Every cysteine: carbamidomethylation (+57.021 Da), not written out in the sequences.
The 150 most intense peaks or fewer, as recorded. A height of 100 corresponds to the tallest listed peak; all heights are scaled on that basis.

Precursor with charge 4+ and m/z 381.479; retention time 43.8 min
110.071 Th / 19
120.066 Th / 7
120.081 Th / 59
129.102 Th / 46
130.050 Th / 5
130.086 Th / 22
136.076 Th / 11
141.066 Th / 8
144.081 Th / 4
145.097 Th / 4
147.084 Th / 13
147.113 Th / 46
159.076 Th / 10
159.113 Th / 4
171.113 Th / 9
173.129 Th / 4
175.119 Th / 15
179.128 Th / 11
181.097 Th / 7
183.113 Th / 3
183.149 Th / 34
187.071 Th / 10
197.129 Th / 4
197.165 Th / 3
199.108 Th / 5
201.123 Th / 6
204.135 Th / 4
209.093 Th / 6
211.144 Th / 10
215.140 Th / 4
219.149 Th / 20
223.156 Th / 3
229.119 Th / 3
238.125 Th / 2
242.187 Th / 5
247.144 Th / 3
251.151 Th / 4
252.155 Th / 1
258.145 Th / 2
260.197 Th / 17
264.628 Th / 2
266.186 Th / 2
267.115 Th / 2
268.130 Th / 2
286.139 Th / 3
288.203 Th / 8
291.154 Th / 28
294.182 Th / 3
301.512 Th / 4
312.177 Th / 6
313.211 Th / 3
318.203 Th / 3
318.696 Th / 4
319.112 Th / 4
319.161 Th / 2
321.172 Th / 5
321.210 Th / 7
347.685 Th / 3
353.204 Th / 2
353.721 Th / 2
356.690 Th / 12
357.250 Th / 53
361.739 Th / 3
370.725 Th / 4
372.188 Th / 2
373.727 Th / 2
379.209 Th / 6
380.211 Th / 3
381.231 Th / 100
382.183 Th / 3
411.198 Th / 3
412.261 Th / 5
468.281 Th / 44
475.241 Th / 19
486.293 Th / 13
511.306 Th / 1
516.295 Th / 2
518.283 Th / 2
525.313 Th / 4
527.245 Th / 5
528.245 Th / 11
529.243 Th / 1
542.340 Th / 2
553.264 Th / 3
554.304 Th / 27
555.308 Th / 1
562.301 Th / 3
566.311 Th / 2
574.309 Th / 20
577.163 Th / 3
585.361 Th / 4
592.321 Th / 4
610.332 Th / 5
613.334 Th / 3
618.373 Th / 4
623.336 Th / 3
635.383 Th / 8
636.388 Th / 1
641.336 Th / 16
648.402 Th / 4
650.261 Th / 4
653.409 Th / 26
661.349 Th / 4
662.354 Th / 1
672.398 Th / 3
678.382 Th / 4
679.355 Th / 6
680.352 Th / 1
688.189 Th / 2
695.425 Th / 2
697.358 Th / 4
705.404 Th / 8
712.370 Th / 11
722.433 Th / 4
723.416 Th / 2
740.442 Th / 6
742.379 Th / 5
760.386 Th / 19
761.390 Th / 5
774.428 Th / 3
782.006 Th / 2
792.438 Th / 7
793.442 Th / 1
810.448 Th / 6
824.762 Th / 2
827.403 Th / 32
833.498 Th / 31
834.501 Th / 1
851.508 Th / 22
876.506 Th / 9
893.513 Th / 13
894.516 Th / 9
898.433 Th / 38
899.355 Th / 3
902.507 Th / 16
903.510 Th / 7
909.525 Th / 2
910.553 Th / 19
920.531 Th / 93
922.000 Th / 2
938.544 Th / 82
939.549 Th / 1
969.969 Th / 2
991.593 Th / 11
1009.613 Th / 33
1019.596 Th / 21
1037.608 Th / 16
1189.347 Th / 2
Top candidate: KLGRPTPTSVEPIK (99%)
Modified residues: none; Molecular formula: C68H119N19O20; Cleavages seen: 8 of 13; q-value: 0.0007; Observed mass: 1521.887 Da; Order not fixed by the main ion series: K1-L2, G3-T6, P7-T8
Ion assignments: [(147.113, "y1"), (260.197, "y2"), (357.250, "y3"), (179.128, "y3++"), (486.293, "y4"), (585.361, "y5"), (672.398, "y6"), (242.187, "b2"), (653.409, "b6"), (851.508, "b8"), (938.544, "b9"), (1037.608, "b10"), (129.102, "y1-H2O"), (130.086, "y1-NH3"), (468.281, "y4-H2O"), (219.149, "b4-H2O++"), (318.203, "b6-H2O++"), (318.696, "b6-NH3++"), (833.498, "b8-H2O"), (920.531, "b9-H2O"), (1019.596, "b10-H2O"), (910.553, "a9"), (1009.613, "a10"), (268.130, "int. PTS-H2O"), (286.139, "int. PTS"), (834.501, "b8-H2O isotope"), (939.549, "b9 isotope")]
Further peaks fit a co-eluting peptide: FVADASHELR [z=3] - y1 175.119, b2 247.144, y2 288.203, y4 554.304, y5 641.336, y6 712.370, y7 827.403, y8 898.433

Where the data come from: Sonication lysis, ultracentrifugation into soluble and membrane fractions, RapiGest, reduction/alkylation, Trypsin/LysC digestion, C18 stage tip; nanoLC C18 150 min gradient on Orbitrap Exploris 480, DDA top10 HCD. Enzyme: trypsin. The data come from Orbitrap Exploris 480.